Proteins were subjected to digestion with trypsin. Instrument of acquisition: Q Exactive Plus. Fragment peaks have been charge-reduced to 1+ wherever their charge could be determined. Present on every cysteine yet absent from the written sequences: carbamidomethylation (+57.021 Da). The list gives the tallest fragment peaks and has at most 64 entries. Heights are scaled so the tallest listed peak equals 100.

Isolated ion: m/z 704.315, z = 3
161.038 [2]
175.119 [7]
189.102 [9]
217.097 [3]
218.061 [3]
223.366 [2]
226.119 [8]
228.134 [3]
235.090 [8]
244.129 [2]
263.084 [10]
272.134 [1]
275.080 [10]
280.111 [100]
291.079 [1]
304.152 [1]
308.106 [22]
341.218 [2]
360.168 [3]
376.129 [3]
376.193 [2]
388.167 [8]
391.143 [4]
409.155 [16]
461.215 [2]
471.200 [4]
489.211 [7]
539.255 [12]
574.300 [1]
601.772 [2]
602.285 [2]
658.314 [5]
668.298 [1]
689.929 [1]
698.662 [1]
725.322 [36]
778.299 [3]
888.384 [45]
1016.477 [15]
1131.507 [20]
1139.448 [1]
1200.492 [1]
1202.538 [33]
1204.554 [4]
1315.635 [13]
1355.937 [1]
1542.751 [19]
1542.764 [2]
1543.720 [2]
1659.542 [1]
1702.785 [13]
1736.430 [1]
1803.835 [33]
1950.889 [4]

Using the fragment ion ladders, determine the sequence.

The precursor is at m/z 704.315, its charge is 3+, and its neutral mass is 2109.923 Da.

y ladder, read from the C-terminal end, beginning with water plus a proton (19.018):
y1 175.119: +156.101 = R
y3 376.193: +201.074 = a gap that could be N + S
y4 539.255: +163.062 = Y
y5 668.298: +129.043 = E
y6 725.322: +57.024 = G
y7 888.384: +163.062 = Y
y8 1016.477: +128.093 = K
y9 1131.507: +115.030 = D
y10 1202.538: +71.031 = A
y11 1315.635: +113.097 = L/I
y? 1542.751: +227.116 = a gap that could be L/I + N, or Q + V
y? 1702.785: +160.034 = C(+57.02)
y? 1803.835: +101.050 = T
y? 1950.889: +147.054 = F
How far from the last y ion to MH+? 160.04 = C(+57.02)

b series, read from the N-terminus, starting from a proton (1.007):
b2 308.106: +307.099 = a gap that could be C(+57.02) + F
b3 409.155: +101.049 = T

What the steps support is CFTC[227.116]LADKYGEY[201.074]R; they leave the rest open. Any L could be I.

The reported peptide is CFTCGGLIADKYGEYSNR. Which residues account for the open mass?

GGL accounts for the 227.116 gap (calc. 227.127).
SN accounts for the 201.074 gap (calc. 201.075).
Whole peptide: calculated 2109.925 Da, measured 2109.923.

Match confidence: very strong, 99%
Peak annotations: y1 = 175.119, internal CG = 218.061, internal GGL = 228.134, internal DK = 244.129, y2-NH3 = 272.134, internal CGG = 275.080, a2 = 280.111, b2 = 308.106, internal GGLI = 341.218, internal TCGG = 376.129, y3 = 376.193, internal CGGL = 388.167, b3-H2O = 391.143, b3 = 409.155, y4 = 539.255, y10++ = 601.772, y11++ = 658.314, y5 = 668.298, y6 = 725.322, b7-H2O = 778.299, y7 = 888.384, y8 = 1016.477, y9 = 1131.507, y10 = 1202.538, y11 = 1315.635, y14 = 1542.751, y15 = 1702.785, y16 = 1803.835, y17 = 1950.889